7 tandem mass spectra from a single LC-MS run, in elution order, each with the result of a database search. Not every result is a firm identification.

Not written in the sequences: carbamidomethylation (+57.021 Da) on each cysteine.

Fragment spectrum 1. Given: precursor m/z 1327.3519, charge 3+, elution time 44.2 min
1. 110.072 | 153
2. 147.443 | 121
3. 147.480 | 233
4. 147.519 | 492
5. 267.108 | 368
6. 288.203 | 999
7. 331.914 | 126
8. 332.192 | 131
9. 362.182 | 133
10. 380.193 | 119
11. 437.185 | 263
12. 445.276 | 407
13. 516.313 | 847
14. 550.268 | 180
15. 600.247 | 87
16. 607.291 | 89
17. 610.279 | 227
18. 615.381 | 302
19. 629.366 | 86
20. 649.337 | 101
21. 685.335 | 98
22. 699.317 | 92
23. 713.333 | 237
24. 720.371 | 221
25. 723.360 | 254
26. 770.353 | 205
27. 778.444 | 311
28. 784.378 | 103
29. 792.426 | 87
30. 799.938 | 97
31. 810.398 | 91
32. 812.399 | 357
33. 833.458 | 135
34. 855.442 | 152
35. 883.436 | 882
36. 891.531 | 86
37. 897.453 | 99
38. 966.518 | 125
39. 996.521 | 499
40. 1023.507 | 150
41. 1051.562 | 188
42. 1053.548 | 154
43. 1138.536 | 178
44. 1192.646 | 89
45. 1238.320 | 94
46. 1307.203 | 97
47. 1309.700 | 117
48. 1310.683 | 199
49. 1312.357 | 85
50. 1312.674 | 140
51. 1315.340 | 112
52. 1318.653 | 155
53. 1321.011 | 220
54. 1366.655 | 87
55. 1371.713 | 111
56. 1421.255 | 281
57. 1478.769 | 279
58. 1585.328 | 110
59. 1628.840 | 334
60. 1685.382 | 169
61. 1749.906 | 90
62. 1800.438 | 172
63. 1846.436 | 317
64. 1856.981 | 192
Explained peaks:
ion	m/z
y2	288.203
y25++	1192.646
y27++	1307.203
y28++	1371.713
y29++	1421.255
y30++	1478.769
y32++	1585.328
y33++	1628.840
y34++	1685.382
y35++	1749.906
y36++	1800.438
y37++	1856.981
y37+++	1238.320
b2	267.108
b3	380.193
b5	610.279
b6	723.360
b6++	362.182
b7	810.398
b9	1023.507
b10	1138.536
b12	1366.655
b37++	1846.436
parent-H2O+++	1321.011
imm H	110.072
Ranked matches:
  HELTEISNVDVETQSGKTVIRLPSGSGAASPTGSAVDIR as its M+1 isotope 90%

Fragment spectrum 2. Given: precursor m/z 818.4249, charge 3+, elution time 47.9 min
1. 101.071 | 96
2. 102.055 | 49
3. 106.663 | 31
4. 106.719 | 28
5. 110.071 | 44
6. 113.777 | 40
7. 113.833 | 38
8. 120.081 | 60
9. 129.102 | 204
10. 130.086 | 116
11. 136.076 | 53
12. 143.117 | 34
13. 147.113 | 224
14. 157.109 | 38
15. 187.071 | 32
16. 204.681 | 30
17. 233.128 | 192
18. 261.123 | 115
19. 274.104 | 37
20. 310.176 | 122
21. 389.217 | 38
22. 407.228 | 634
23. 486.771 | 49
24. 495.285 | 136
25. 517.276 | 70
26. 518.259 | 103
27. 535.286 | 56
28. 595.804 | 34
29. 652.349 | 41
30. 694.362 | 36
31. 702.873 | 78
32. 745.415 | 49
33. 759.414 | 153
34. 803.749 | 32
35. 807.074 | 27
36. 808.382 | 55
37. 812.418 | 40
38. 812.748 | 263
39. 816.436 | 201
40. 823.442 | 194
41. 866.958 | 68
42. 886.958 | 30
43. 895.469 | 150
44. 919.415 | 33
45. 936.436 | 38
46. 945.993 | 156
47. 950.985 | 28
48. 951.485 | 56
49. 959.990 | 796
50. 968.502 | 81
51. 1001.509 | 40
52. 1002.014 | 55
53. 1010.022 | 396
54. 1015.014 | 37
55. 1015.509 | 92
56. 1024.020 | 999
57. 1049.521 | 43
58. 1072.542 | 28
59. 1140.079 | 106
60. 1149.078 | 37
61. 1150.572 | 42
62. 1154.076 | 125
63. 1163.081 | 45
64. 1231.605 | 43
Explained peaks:
ion	m/z
y1	147.113
y2	310.176
y3	407.228
y4	535.286
y7	808.382
y8	936.436
y9	1049.521
y10	1150.572
y19++	1149.078
b7	816.436
b8++	486.771
b9++	595.804
b10++	652.349
b11++	702.873
b12++	759.414
b13++	823.442
b14++	866.958
b15++	895.469
b16++	959.990
b17++	1024.020
b18++	1072.542
b19++	1154.076
y1-H2O	129.102
y1-NH3	130.086
y3-H2O	389.217
y4-H2O	517.276
y4-NH3	518.259
y8-NH3	919.415
y19-H2O++	1140.079
b11-NH3++	694.362
b15-NH3++	886.958
b16-H2O++	950.985
b16-NH3++	951.485
b17-H2O++	1015.014
b17-NH3++	1015.509
parent-H2O+++	812.418
parent-NH3+++	812.748
int(GE)	187.071
int(PY-CO)	233.128
int(PY)	261.123
int(SGE)	274.104
imm Q	101.071
imm E	102.055
imm F	120.081
imm Y	136.076
Ranked matches:
  RFGLNIDRW(diox)LTIQSGEQPYK 90%

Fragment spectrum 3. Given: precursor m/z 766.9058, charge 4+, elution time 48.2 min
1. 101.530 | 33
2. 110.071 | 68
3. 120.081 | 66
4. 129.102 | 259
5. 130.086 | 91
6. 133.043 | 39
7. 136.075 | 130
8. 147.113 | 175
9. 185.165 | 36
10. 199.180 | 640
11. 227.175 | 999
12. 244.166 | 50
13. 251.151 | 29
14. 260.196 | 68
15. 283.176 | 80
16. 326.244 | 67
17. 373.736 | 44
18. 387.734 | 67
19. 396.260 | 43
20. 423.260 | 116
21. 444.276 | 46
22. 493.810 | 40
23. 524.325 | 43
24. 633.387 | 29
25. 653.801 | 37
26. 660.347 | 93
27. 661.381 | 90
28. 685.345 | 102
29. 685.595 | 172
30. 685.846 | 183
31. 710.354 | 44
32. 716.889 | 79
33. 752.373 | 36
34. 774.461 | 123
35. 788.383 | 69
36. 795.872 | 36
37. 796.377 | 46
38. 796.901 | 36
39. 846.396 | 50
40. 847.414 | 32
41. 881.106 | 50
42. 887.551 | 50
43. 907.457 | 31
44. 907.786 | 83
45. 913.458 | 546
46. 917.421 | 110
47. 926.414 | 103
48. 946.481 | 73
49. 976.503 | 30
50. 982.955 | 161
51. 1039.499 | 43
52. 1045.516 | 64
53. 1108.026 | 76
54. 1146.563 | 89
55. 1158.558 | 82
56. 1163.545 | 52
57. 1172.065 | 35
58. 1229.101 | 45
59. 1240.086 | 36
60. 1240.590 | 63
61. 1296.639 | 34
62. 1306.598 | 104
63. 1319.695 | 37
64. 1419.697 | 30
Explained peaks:
ion	m/z
y1	147.113
y2	260.196
y3	423.260
y6	788.383
y7	917.421
y8	1045.516
y9	1146.563
y10	1306.598
y10++	653.801
y11	1419.697
y13++	795.872
y14++	846.396
y15++	926.414
y16++	982.955
y17++	1039.499
y18++	1108.026
y19++	1172.065
y23+++	913.458
y23++++	685.345
y24+++	946.481
b2	227.175
b3	326.244
b9++	493.810
y1-H2O	129.102
y1-NH3	130.086
y19-NH3++	1163.545
a2	199.180
int(HI)	251.151
int(PGK)	283.176
int(PGKI)	396.260
int(PGKIQH)	661.381
imm H	110.071
imm C(cam)	133.043
imm Y	136.075
y23++++ M+1	685.595
y23++++ M+2	685.846
y13++ M+1	796.377
Ranked matches:
  LLVPGKIQHILCTGNLCTKESYDYLK as its M+1 isotope 99%

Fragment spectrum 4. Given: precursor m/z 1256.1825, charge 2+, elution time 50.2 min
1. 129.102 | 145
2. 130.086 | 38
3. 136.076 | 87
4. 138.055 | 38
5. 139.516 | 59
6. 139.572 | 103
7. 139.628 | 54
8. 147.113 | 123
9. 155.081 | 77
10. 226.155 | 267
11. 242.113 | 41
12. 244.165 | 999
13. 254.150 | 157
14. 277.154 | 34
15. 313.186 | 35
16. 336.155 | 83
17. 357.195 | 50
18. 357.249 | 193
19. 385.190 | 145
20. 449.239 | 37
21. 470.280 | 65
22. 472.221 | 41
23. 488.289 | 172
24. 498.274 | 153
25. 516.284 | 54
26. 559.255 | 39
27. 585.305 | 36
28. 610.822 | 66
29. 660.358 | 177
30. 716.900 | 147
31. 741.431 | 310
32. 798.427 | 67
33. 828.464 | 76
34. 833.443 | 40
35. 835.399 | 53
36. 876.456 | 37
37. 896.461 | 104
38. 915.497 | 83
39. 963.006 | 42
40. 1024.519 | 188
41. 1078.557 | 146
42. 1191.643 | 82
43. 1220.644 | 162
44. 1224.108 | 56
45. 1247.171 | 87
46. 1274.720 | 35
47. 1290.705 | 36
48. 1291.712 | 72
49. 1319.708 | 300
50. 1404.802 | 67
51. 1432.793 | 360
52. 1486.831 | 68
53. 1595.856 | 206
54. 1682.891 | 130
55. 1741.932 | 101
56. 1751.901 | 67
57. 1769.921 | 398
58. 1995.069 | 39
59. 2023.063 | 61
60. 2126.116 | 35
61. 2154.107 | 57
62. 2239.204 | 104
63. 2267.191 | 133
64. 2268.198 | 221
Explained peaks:
ion	m/z
y1	147.113
y2	244.165
y3	357.249
y4	488.289
y7	741.431
y8	828.464
y9	915.497
y10	1078.557
y11	1191.643
y12	1290.705
y14	1486.831
b3	336.155
b4	449.239
b7	896.461
b8	1024.519
b10	1220.644
b11	1319.708
b11++	660.358
b12	1432.793
b12++	716.900
b13	1595.856
b13++	798.427
b14	1682.891
b15	1769.921
b18	2023.063
b19	2154.107
b20	2267.191
y1-H2O	129.102
y1-NH3	130.086
y2-H2O	226.155
y4-H2O	470.280
b2-H2O	155.081
b15-H2O	1751.901
b15-H2O++	876.456
a11	1291.712
a12	1404.802
a15	1741.932
a18	1995.069
a19	2126.116
a20	2239.204
parent-NH3++	1247.171
int(SPG)	242.113
int(PGV)	254.150
int(YL)	277.154
int(PGVM)	385.190
int(PGVML)	498.274
imm Y	136.076
b20 M+1	2268.198
Ranked matches:
  TAYLQYRQPVVIYSSPGVMLPK as its M+1 isotope 99%

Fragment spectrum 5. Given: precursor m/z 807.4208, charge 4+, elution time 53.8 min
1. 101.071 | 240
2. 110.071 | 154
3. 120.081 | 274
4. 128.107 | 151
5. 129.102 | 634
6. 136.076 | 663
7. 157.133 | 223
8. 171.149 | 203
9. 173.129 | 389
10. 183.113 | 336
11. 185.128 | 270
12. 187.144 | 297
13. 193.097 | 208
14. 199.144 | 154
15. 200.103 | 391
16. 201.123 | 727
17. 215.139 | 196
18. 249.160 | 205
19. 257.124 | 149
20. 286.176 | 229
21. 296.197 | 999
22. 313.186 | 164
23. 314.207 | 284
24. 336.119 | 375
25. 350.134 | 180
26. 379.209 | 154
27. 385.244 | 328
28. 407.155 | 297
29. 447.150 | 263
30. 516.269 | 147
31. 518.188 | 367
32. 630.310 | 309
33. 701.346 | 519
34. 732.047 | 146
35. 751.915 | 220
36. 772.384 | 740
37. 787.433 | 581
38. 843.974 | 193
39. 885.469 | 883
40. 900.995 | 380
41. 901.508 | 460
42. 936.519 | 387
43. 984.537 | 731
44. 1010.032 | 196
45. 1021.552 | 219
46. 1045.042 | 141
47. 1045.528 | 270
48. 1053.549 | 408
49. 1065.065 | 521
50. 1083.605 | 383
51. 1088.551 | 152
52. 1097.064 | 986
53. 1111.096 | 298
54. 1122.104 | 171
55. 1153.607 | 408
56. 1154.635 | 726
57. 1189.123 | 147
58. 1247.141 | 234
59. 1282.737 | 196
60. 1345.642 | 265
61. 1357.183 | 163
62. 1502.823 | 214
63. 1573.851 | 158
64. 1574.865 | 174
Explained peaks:
ion	m/z
y3	379.209
y4	516.269
y5	630.310
y6	701.346
y7	772.384
y8	885.469
y9	984.537
y10	1083.605
y11	1154.635
y12	1282.737
y14	1502.823
y14++	751.915
y15	1573.851
y15++	787.433
y16++	843.974
y17++	900.995
y18++	936.519
y19++	1010.032
y20++	1053.549
y21++	1097.064
y22++	1153.607
y23++	1189.123
b2	201.123
b3	314.207
b4	385.244
y20-CH4SO++	1021.552
y20-NH3++	1045.042
y21-CH4SO++	1065.065
y21-NH3++	1088.551
b2-H2O	183.113
b3-H2O	296.197
a2	173.129
int(IA-CO)	157.133
int(VV-CO)	171.149
int(IA)	185.128
int(TI-CO)	187.144
int(VV)	199.144
int(AQ)	200.103
int(TI)	215.139
int(AQG)	257.124
int(TIA)	286.176
int(IAQ)	313.186
int(GYD)	336.119
int(YDA)	350.134
int(GYDA)	407.155
imm Q	101.071
imm H	110.071
imm F	120.081
imm Y	136.076
y15 M+1	1574.865
Ranked matches:
  VTIAQGYDALSSM(ox)ANIAGYKAVVLAANHFGR as its M+2 isotope 99%

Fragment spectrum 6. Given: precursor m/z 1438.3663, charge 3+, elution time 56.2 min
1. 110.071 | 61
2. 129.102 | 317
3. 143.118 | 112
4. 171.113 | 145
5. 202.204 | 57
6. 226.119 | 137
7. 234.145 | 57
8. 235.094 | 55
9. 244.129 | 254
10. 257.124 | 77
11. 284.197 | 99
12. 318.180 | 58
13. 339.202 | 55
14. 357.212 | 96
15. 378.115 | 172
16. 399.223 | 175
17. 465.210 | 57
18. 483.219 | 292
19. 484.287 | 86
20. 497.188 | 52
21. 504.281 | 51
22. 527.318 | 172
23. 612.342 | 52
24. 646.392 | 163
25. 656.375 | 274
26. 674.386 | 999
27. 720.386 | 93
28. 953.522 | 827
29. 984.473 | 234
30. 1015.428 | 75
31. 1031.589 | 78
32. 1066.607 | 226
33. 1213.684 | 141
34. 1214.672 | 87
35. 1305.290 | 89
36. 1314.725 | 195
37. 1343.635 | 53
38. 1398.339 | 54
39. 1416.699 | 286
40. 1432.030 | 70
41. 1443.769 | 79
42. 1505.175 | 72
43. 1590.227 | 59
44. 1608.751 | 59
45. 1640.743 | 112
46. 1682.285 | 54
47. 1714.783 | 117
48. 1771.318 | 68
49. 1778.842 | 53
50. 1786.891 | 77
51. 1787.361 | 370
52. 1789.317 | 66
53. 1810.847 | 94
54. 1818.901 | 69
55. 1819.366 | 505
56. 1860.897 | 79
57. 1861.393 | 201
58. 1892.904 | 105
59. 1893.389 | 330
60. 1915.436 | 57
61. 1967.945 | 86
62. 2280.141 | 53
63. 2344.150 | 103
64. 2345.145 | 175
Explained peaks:
ion	m/z
y2	257.124
y4	483.219
y24++	1505.175
y26++	1590.227
y27++	1640.743
b2	171.113
b3	284.197
b4	399.223
b5	527.318
b6	674.386
b9	1031.589
y4-H2O	465.210
b6-H2O	656.375
a2	143.118
a6	646.392
int(LDK)	357.212
int(LDKF)	504.281
imm H	110.071
Ranked matches:
  GLLDKFPLFTAVYQ(deam)ICYESRPVQEM(ox)LSCLQSHPEHT as its M+2 isotope 30%
  GLLDKFPLFTAVYQICYESRPVQ(deam)EM(ox)LSCLQSHPEHT as its M+2 isotope 30%
  GLLDKFPLFTAVYQICYESRPVQEM(ox)LSCLQ(deam)SHPEHT as its M+2 isotope 20%

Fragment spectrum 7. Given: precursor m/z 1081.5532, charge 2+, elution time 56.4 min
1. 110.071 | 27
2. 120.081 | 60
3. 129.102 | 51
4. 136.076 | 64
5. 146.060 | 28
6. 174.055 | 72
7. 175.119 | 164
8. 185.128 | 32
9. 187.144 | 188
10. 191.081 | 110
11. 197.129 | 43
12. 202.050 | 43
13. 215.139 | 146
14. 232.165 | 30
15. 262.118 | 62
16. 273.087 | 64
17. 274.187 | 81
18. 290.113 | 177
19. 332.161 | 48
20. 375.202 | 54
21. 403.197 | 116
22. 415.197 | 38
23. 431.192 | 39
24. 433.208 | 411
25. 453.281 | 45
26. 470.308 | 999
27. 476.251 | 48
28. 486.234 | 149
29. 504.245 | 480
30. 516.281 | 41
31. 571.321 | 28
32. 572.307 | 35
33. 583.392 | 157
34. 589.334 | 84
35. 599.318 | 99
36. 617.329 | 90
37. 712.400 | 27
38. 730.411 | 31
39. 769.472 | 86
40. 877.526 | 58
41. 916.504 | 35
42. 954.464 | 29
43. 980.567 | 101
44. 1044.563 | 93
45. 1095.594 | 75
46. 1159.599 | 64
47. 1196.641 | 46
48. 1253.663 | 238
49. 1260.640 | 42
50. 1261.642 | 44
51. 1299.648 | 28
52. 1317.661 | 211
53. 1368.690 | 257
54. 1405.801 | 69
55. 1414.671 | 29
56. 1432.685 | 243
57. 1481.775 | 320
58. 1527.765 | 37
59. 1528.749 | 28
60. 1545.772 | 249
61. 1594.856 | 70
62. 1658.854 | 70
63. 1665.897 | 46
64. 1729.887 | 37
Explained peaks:
ion	m/z
y1	175.119
y2	274.187
y4	470.308
y5	583.392
y6	769.472
y7	916.504
y8	1044.563
y9	1159.599
y10	1260.640
y11	1317.661
y12	1432.685
y13	1545.772
y14	1658.854
y15	1729.887
b2	215.139
b3	433.208
b4	504.245
b5	617.329
b6	730.411
y4-NH3	453.281
y8-CH4SO	980.567
y9-CH4SO	1095.594
y10-CH4SO	1196.641
y11-CH4SO	1253.663
y11-H2O	1299.648
y12-CH4SO	1368.690
y12-H2O	1414.671
y13-CH4SO	1481.775
y13-H2O	1527.765
y13-NH3	1528.749
y14-CH4SO	1594.856
y15-CH4SO	1665.897
b2-H2O	197.129
b3-H2O	415.197
b4-H2O	486.234
b5-H2O	599.318
b6-H2O	712.400
a2	187.144
a4	476.251
a5	589.334
int(AI)	185.128
int(W(diox)A-CO)	262.118
int(W(diox)A)	290.113
int(LW(diox))	332.161
int(LW(diox)A)	403.197
int(LW(diox)AI)	516.281
y10 M+1	1261.642
Ranked matches:
  TLW(diox)AILDGTDQM(ox)WLPVVR 90%

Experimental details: The sample derives from Homo sapiens. Deep label-free proteomics of cardiac biopsies taken during mitral valve surgery from patients with mitral valve regurgitation and dilated left atrium but no atrial fibrillation, comparing right atrium, left atrium and left ventricle. These runs cover only right atrial biopsies from three individuals, each pre-fractionated into 12 high-pH fractions. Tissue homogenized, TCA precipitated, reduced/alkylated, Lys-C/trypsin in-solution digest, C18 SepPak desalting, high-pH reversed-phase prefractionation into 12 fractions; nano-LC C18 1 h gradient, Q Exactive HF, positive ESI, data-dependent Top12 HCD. Sample details: material: right atrium biopsy; clinical group: mitral valve regurgitation; fraction: 6. Proteins were proteolysed with trypsin. Fragment ions were generated by HCD.